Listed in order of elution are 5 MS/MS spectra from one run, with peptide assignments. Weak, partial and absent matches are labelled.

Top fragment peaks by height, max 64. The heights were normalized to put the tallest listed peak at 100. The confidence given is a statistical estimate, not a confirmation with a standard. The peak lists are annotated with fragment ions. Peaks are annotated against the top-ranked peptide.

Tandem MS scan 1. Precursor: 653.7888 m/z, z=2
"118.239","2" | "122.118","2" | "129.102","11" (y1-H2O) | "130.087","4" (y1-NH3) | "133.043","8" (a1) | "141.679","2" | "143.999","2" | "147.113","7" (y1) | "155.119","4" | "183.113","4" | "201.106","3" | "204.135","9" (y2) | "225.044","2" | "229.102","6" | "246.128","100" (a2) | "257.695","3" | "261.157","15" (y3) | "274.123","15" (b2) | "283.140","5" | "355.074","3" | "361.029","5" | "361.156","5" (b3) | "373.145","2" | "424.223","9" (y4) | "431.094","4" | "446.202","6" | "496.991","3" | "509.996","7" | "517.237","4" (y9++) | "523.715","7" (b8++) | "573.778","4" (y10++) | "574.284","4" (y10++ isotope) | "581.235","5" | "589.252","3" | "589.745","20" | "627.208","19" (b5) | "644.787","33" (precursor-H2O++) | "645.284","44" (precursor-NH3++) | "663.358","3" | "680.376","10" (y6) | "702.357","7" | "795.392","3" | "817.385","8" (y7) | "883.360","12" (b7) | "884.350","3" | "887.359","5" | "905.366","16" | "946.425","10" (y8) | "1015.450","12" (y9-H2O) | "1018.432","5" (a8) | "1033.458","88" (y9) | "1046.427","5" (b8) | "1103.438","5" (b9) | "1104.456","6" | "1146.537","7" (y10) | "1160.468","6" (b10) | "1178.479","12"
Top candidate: C[Carbamidomethyl]ISEDQKYGGK and a sodium ion in place of a proton (+21.982 Da), position not fixed by the fragments - probable

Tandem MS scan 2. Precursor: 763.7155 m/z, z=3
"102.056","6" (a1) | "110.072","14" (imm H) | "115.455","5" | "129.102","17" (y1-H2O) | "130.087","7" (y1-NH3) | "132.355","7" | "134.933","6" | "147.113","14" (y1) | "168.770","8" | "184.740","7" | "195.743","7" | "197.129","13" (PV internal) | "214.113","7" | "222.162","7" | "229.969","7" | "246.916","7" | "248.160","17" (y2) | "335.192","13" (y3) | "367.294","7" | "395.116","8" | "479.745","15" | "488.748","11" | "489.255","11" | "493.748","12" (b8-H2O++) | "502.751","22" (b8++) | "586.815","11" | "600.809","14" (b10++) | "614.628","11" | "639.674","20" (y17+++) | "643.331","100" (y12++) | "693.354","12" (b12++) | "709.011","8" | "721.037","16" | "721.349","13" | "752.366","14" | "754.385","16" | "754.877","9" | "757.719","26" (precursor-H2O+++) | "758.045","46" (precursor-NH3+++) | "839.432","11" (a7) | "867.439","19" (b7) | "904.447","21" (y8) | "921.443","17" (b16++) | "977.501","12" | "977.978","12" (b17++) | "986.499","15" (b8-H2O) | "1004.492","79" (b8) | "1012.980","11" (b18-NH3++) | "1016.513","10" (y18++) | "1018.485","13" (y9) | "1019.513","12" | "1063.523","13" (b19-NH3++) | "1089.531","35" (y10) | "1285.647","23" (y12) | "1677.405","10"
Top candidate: EQDQRPLHPVANPHAEISTK with a sodium ion in place of a proton (+21.982 Da) (unlocalised) - probable

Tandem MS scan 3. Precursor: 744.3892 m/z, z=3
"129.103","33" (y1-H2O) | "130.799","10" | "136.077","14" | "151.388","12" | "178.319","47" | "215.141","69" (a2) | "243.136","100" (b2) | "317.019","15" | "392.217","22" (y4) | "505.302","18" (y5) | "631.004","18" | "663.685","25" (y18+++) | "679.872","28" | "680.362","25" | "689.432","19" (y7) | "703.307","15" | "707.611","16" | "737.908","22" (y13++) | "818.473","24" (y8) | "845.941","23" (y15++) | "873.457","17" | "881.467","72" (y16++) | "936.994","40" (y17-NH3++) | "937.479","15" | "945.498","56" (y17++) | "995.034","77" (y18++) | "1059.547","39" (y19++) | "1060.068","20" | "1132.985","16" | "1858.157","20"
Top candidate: LEVQATDREENKQ[Deamidated]IALGTSK - probable / LEVQATDREEN[Deamidated]KQIALGTSK - unlikely
Localization is not certain.

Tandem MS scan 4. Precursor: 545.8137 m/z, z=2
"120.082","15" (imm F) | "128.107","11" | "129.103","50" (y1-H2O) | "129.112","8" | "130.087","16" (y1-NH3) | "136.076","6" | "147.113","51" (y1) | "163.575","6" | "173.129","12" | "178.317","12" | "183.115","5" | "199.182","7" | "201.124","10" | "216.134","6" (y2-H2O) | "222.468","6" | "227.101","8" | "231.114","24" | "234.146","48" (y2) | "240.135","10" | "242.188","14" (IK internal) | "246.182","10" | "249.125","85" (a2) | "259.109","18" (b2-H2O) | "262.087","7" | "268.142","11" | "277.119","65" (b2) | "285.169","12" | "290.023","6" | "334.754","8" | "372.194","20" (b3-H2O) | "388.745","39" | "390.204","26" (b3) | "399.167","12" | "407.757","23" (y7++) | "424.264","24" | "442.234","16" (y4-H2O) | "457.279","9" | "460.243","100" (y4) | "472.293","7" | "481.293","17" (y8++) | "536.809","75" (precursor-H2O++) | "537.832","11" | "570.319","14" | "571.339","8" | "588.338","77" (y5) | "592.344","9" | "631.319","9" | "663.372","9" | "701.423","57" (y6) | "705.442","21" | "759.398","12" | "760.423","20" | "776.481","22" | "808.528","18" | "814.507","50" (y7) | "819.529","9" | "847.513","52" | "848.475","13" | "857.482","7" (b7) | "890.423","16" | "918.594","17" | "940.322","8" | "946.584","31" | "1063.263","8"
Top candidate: EFLIKPESK - probable

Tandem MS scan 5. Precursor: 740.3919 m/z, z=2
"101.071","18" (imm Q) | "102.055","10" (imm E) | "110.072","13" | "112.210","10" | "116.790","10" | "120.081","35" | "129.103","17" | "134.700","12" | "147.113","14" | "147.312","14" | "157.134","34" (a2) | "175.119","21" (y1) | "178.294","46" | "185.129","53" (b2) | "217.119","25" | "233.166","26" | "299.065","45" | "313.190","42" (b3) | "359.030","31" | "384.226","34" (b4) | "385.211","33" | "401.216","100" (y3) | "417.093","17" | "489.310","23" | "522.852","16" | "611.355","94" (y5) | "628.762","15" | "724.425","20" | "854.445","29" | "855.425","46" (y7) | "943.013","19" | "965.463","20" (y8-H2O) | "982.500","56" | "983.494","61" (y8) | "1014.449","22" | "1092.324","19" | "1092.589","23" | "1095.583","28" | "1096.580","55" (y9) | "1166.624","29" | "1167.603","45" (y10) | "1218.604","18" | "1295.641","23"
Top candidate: ALQALQN[Deamidated]EPIPER - possible / ALQALQ[Deamidated]NEPIPER - unlikely
Localization is not certain.

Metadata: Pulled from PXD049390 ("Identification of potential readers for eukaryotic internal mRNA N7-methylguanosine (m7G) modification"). The sample was taken from Homo sapiens. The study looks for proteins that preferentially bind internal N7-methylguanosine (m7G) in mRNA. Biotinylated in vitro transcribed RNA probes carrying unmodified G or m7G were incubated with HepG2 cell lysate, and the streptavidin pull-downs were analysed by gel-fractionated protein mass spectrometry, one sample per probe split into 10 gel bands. Recorded for this sample: strain: HepG2; material: cell lysate; extract: biotinylated RNA probe streptavidin pull-down; fraction: gel band 05. Proteolysis was carried out with trypsin. Mass spectrometer: Orbitrap Fusion Lumos.